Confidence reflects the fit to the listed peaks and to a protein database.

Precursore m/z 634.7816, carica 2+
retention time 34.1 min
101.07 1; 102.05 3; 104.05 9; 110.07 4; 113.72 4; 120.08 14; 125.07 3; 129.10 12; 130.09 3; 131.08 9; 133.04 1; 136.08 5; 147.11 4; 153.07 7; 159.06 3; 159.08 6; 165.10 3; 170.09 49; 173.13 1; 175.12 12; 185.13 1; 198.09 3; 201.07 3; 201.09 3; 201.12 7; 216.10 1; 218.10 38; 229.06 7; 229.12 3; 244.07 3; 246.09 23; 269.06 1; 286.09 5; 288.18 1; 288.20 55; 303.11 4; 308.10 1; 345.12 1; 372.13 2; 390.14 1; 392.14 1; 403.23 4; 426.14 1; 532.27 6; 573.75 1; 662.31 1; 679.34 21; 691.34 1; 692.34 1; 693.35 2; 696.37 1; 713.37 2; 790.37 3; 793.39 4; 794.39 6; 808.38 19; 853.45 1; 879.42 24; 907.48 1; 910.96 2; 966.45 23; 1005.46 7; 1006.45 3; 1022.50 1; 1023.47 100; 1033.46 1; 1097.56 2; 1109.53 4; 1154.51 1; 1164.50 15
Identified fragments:
  175.12 y_1+
  288.20 y_2+
  403.23 y_3+
  532.27 y_4+
  679.34 y_5+
  808.38 y_6+
  879.42 y_7+
  966.45 y_8+
  1023.47 y_9+
  1154.51 y_10+
  246.09 b_2+
  303.11 b_3+
  390.14 b_4+
  662.31 y_5-NH3+
  790.37 y_6-H2O+
  1005.46 y_9-H2O+
  1006.45 y_9-NH3+
  229.06 b_2-NH3+
  286.09 b_3-NH3+
  372.13 b_4-H2O+
  218.10 a_2+
  131.08 internal SA-CO
  159.08 internal SA
  198.09 internal GSA-H2O
  201.09 internal AE
  201.12 internal DI-CO
  216.10 internal GSA
  229.12 internal DI
  392.14 internal FED
  102.05 Imm-E
  104.05 Imm-M
  120.08 Imm-F
Proposed peptides: {"NMGSAEFEDIR": 0.99}
PTMs: none; Formula: C52H81N15O20S; Precursor mass error: -1.3 ppm; Share of listed intensity explained: 72%; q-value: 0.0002; Source protein: Collagen alpha-6(VI) chain (COL6A6, A6NMZ7); Location: 1975-1985; Taxon: Homo sapiens; Neutral mass: 1267.549 Da; Order not fixed by the main ion series: none

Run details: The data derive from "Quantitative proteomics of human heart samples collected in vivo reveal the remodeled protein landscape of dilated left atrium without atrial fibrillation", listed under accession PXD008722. Source organism: Homo sapiens. enzyme=trypsin. Acquisition details: instrument Q Exactive, fragmentation HCD.